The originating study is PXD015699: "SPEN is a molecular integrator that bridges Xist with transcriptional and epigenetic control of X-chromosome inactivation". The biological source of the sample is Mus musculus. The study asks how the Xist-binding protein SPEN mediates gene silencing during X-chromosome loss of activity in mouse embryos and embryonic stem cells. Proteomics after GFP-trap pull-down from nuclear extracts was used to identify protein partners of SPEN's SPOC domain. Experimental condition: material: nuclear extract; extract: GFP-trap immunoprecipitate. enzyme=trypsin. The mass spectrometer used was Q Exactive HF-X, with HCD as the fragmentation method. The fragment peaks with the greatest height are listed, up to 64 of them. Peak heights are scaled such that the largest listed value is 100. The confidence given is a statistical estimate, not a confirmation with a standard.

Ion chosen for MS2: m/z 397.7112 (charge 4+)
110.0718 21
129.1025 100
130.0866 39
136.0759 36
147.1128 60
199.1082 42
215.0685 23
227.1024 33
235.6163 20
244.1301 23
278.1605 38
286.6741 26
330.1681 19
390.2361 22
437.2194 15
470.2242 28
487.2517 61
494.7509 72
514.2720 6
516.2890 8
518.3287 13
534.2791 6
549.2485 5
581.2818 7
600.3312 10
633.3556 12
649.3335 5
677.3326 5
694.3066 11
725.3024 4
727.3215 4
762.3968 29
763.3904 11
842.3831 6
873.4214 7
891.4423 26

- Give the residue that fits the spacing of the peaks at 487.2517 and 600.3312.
  Peak-to-peak difference 113.0795; matches leucine or isoleucine (L/I), residue mass 113.0841.

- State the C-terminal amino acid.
  Lysine (K)

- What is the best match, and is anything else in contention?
  KKDDIPEEDKGSVK - almost certain, 99%

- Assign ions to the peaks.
  129.1025 = b2++, 130.0866 = y1-NH3, 147.1128 = y1, 199.1082 = internal PE-CO, 227.1024 = internal PE, 235.6163 = b4-NH3++, 244.1301 = b4++, 330.1681 = y9+++, 390.2361 = y4, 437.2194 = y8-H2O++, 470.2242 = b4-NH3, 487.2517 = b4, 494.7509 = y9++, 518.3287 = y5, 600.3312 = b5, 633.3556 = y6, 762.3968 = y7, 873.4214 = y8-H2O, 891.4423 = y8

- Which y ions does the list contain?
  y1, y4, y5, y6, y7, y8 and y9.

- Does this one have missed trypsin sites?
  n = 3; after K1, K2 and K10.

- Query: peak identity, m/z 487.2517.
  m/z 487.2517 is identified as b4, representing the first 4 residues (KKDD), charge 1+.

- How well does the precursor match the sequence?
  theoretical_mz=397.7111; error=+0.3 ppm.